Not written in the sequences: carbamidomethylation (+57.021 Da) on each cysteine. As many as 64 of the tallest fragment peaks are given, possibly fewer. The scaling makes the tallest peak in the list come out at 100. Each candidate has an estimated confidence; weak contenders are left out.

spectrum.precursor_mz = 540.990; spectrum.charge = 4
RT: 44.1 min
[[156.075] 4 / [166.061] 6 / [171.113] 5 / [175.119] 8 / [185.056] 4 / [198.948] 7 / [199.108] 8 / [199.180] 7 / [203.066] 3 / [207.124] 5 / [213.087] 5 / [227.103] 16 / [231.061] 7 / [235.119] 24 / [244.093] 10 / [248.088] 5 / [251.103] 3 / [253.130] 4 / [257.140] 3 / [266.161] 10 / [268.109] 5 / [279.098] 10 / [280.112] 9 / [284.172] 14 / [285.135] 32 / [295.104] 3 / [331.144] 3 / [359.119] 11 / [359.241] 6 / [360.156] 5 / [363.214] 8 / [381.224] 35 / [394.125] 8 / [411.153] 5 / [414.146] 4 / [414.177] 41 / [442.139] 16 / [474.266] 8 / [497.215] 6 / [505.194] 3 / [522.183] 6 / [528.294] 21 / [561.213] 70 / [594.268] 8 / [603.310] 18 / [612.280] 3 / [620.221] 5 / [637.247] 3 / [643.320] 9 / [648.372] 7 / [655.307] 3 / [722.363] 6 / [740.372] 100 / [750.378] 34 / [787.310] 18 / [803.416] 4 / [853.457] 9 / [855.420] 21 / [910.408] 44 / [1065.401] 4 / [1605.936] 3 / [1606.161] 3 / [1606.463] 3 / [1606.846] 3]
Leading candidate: FHEM[Oxidation]PEYDDQLPDFPHK (confidence 0.99)
Modified residues: oxidation on M4; Cleavages seen: 11 of 16; From protein: MEG-4 (10.3) family (C4QKE8); Taxon: Schistosoma mansoni; Observed mass: 2159.931 Da; Residues the ladder does not order: F1-H2, P5-E6, Y7-D8, D9-Q10, H16-K17
Identified fragments:
y2: 284.172
y3: 381.224
y4: 528.294
y5: 643.320
y6: 740.372
y7: 853.457
b2: 285.135
b3: 414.177
b4: 561.213
b6: 787.310
b8: 1065.401
y2-H2O: 266.161
y3-H2O: 363.214
y6-H2O: 722.363
b4-CH4SO: 497.215
b5-CH4SO: 594.268
a2: 257.140
PE-CO internal: 199.108
DD-CO internal: 203.066
PH-CO internal: 207.124
PD internal: 213.087
PE internal: 227.103
DD internal: 231.061
PH internal: 235.119
DQ internal: 244.093
YD-CO internal: 251.103
YD internal: 279.098
DDQ internal: 359.119
PDF internal: 360.156
YDD internal: 394.125
HEM[Oxidation] internal: 414.146
PEYD internal: 505.194
YDDQ internal: 522.183
PEYDD internal: 620.221

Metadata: Organism(s): Schistosoma mansoni. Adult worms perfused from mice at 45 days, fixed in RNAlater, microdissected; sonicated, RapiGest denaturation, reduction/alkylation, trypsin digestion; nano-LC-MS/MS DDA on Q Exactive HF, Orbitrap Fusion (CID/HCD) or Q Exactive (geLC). Recorded for this sample: material: esophageal fragment; time: adult, 45 days after mouse infection. Digestion of the proteins employed trypsin.